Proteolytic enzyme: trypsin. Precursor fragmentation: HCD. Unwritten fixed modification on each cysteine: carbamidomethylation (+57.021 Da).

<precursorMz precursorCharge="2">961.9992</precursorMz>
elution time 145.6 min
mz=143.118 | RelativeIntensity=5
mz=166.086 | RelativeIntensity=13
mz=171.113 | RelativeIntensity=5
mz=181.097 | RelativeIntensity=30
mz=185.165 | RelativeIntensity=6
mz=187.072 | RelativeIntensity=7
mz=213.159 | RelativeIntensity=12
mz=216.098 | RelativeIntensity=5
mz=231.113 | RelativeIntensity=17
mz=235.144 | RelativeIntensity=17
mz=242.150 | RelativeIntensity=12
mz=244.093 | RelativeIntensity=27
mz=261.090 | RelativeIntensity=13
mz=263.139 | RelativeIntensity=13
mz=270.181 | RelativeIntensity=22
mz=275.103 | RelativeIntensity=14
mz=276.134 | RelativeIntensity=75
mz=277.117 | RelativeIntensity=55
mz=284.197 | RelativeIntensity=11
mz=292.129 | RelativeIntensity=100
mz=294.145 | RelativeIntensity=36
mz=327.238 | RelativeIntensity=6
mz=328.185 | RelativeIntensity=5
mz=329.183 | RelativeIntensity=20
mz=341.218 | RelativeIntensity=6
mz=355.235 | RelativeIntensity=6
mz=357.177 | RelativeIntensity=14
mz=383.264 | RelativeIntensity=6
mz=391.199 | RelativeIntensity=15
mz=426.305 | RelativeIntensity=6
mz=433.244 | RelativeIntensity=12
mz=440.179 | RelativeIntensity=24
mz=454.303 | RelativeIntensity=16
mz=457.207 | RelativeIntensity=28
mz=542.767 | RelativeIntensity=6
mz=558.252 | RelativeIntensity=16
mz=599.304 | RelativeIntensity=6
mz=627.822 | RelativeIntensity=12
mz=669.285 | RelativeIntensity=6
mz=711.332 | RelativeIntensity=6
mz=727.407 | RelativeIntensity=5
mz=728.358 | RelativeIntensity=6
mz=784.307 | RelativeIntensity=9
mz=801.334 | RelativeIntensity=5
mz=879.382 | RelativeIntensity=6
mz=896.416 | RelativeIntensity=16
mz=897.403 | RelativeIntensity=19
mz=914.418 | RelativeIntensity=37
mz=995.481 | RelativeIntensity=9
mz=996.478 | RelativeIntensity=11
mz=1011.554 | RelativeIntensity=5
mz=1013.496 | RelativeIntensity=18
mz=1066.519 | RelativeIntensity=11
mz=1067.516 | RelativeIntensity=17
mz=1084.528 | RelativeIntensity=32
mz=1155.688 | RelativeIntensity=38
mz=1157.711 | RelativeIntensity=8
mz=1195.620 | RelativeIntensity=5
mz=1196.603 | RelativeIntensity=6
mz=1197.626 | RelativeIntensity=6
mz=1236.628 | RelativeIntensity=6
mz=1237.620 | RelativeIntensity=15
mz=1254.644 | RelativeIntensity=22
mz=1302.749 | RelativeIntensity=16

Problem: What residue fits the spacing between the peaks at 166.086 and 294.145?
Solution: The gap comes to 128.059. The residue that fits is glutamine (Q), residue mass 128.059.

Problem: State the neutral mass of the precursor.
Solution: (m/z − 1.00728) × 2 = 1921.984 Da.

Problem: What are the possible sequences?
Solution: DAGINTDNIVALGLVYQF
Estimated confidence: very high, 99%

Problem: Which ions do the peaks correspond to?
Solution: {"292.129": "int YQ", "276.134": "y2-H2O", "277.117": "y2-NH3", "914.418": "b9", "294.145": "y2", "1084.528": "b11", "457.207": "y3", "244.093": "b3", "440.179": "y3-NH3", "270.181": "int GLV", "1254.644": "b13", "329.183": "a4", "897.403": "b9-NH3", "1013.496": "b10", "1067.516": "b11-NH3", "235.144": "int VY-CO", "896.416": "b9-H2O", "1237.620": "b13-NH3", "391.199": "int VYQ", "357.177": "b4", "166.086": "y1", "263.139": "int VY", "213.159": "int IV", "433.244": "int GLVY", "242.150": "int AGI", "996.478": "b10-NH3", "284.197": "int IVA", "1066.519": "b11-H2O", "995.481": "b10-H2O", "784.307": "b8-NH3", "187.072": "b2", "1197.626": "b12", "185.165": "int IV-CO", "669.285": "b7-H2O", "1236.628": "b13-H2O", "341.218": "int VALG", "355.235": "int ALGL", "383.264": "int LGLV", "143.118": "int GI-CO", "171.113": "int GI", "216.098": "a3", "801.334": "b8"}